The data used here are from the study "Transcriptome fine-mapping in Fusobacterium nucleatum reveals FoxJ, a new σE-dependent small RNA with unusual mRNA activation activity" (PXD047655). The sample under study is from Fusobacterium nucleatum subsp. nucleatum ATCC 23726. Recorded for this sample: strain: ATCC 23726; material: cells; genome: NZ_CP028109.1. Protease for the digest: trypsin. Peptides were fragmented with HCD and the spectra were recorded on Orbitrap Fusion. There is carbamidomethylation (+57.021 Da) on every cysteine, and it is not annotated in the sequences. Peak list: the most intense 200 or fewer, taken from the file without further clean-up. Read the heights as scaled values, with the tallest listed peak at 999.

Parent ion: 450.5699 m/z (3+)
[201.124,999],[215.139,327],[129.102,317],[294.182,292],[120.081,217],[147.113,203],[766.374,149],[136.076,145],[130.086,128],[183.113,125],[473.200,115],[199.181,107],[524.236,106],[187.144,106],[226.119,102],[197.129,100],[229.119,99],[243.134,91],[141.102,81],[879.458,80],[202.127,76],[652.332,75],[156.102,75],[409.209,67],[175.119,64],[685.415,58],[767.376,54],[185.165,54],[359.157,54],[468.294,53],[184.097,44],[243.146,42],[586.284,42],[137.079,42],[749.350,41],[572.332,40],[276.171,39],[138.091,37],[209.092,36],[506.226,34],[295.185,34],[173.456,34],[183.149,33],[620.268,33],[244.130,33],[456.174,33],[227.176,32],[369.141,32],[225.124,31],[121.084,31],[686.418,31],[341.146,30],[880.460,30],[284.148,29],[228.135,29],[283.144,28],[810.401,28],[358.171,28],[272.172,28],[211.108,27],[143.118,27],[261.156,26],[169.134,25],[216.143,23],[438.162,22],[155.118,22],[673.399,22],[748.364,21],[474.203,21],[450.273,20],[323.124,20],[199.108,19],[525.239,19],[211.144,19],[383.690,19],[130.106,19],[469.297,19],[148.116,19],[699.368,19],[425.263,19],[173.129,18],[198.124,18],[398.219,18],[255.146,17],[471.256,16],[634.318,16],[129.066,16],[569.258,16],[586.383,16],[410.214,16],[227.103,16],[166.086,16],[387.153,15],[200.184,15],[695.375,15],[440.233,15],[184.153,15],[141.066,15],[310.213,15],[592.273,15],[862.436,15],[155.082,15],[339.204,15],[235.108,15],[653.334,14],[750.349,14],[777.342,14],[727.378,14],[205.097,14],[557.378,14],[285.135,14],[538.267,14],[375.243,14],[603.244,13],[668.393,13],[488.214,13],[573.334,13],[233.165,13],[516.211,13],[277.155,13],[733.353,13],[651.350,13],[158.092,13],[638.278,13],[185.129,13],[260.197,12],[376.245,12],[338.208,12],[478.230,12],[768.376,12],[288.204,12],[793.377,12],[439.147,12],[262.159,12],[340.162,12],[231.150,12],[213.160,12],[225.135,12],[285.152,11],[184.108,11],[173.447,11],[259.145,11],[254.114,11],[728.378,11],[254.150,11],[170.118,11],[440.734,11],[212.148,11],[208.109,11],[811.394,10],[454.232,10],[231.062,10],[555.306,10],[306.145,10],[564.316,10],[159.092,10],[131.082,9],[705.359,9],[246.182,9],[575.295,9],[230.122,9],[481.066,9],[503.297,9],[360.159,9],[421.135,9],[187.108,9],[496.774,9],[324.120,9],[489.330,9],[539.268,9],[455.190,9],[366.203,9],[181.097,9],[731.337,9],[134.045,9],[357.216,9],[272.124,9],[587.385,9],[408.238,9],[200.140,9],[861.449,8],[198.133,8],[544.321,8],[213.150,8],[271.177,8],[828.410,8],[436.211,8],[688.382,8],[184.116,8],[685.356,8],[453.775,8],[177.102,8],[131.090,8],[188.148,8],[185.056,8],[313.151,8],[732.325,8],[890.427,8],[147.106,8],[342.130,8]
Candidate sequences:
* DLELINKDDFK (0.99)
PTMs: none
Elemental formula: C60H96N14O21
Calculated mass: 1348.6874 Da
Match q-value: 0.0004
Organism: Fusobacterium nucleatum
Ions assigned:
- 120.081: immonium F
- 121.084: immonium F 13C
- 129.102: y1-H2O
- 130.086: y1-NH3
- 130.106: y1-H2O 13C
- 131.090: y1-NH3 13C
- 147.113: y1
- 148.116: y1 13C
- 199.181: int(LI-CO)
- 200.140: int(IN-CO)
- 200.184: int(LI-CO) 13C
- 201.124: a2
- 202.127: a2 13C
- 211.108: b2-H2O
- 215.139: int(LE-CO)
- 216.143: int(LE-CO) 13C
- 225.124: int(LE-H2O)
- 227.176: int(LI)
- 228.135: int(IN)
- 229.119: b2
- 230.122: b2 13C
- 231.062: int(DD)
- 243.134: int(LE)
- 243.146: int(NK)
- 244.130: int(KD)
- 276.171: y2-H2O
- 277.155: y2-NH3
- 294.182: y2
- 295.185: y2 13C
- 358.171: int(NKD)
- 359.157: int(KDD)
- 360.159: int(KDD) 13C
- 383.690: y6 2+
- 409.209: y3
- 410.214: y3 13C
- 440.233: y7 2+
- 440.734: y7 2+ 13C
- 471.256: b8 2+
- 473.200: int(NKDD)
- 474.203: int(NKDD) 13C
- 496.774: y8 2+
- 506.226: y4-H2O
- 524.236: y4
- 525.239: y4 13C
- 634.318: y5-H2O
- 652.332: y5
- 653.334: y5 13C
- 748.364: y6-H2O
- 749.350: y6-NH3
- 750.349: y6-NH3 13C
- 766.374: y6
- 767.376: y6 13C
- 768.376: y6 13C2
- 861.449: y7-H2O
- 862.436: y7-NH3
- 879.458: y7
- 880.460: y7 13C